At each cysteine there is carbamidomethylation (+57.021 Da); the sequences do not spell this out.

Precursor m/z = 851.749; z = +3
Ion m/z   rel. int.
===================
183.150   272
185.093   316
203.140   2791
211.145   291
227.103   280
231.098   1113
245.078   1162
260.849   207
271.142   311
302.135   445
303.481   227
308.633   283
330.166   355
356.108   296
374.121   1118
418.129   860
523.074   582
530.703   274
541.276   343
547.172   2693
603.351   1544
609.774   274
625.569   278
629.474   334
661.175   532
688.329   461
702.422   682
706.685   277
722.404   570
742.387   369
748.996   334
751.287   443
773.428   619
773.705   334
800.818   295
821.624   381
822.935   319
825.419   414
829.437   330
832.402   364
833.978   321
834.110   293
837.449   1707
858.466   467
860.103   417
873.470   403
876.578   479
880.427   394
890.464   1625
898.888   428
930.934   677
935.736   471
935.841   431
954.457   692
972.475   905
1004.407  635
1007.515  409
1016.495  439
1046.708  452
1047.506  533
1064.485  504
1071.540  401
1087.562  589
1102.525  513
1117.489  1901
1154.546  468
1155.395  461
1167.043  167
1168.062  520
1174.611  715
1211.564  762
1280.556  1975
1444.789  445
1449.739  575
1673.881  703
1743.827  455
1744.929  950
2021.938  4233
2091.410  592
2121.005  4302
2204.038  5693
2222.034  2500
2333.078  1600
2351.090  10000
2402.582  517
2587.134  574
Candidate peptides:
1) (ac)-MEDEMPKTLYVGNLSRDVTEAL [0.99]
Modified residues: acetylation on the N-terminus; Explained intensity: 64%; Bond coverage: 12 of 21; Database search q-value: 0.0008; Protein: Cytotoxic granule associated RNA binding protein TIA1 (TIA1, P31483); Residues: 1-22; Protein's organism: Homo sapiens; Order not fixed by the main ion series: M1-D3, M5-T8, G12-L14, S15-D17
Labelled peaks:
m/z 203.140: y2
m/z 890.464: y8
m/z 1174.611: y11
m/z 418.129: b3
m/z 547.172: b4
m/z 1004.407: b8
m/z 1117.489: b9
m/z 1280.556: b10
m/z 2021.938: b17
m/z 2121.005: b18
m/z 2222.034: b19
m/z 2351.090: b20
m/z 1211.564: b21 2+
m/z 2204.038: b19-H2O
m/z 1102.525: b19-H2O 2+
m/z 2333.078: b20-H2O
m/z 1167.043: b20-H2O 2+
m/z 231.098: internal-TE
m/z 245.078: internal-ED
m/z 271.142: internal-VGN
m/z 302.135: internal-TEA
m/z 330.166: internal-VTE
m/z 356.108: internal-EDE-H2O
m/z 374.121: internal-EDE
m/z 603.351: internal-PKTLY
m/z 702.422: internal-PKTLYV

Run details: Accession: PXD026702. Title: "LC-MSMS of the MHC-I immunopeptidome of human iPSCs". The sample material stems from Homo sapiens. The peptides were measured without protease digestion. Source instrument: Q Exactive HF.